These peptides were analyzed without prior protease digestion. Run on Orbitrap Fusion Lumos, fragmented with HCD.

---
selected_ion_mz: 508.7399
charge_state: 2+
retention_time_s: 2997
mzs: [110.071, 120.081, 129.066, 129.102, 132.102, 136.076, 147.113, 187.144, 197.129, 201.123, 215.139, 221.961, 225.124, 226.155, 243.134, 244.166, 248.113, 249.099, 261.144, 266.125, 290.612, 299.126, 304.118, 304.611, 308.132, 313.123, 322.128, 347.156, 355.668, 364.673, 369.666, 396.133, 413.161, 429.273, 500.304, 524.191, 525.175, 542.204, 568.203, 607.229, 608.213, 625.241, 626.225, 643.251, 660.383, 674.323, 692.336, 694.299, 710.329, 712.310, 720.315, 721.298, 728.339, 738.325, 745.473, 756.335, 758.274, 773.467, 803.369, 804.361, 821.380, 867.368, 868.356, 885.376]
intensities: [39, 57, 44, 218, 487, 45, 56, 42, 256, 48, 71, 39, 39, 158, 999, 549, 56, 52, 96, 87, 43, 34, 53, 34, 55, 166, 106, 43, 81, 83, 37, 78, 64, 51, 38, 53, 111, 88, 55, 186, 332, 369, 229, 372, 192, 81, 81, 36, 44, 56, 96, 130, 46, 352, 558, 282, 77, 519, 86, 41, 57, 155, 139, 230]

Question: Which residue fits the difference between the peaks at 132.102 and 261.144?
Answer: The distance between the peaks is 129.042, which fits the residue mass of glutamate (E), 129.043.

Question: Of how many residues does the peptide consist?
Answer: Length: 8 residues.

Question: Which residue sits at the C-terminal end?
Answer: That is leucine or isoleucine (L/I).

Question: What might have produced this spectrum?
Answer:
- QHM[Oxidation]ETIEL: very strong

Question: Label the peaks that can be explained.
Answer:
| m/z | ion |
|---|---|
| 110.071 | imm. H |
| 132.102 | y1 |
| 187.144 | TI-CO internal |
| 197.129 | TI-H2O internal |
| 215.139 | TI internal |
| 243.134 | y2-H2O |
| 248.113 | b2-H2O |
| 249.099 | b2-NH3 |
| 261.144 | y2 |
| 266.125 | b2 |
| 313.123 | b5-H2O(2+) |
| 322.128 | b5(2+) |
| 369.666 | b6-H2O(2+) |
| 396.133 | b3-NH3 |
| 413.161 | b3 |
| 524.191 | b4-H2O |
| 525.175 | b4-NH3 |
| 542.204 | b4 |
| 625.241 | b5-H2O |
| 626.225 | b5-NH3 |
| 643.251 | b5 |
| 692.336 | b6-CH4SO |
| 728.339 | a6 |
| 738.325 | b6-H2O |
| 756.335 | b6 |
| 821.380 | b7-CH4SO |
| 867.368 | b7-H2O |
| 868.356 | b7-NH3 |
| 885.376 | b7 |

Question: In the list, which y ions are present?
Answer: y1 and y2.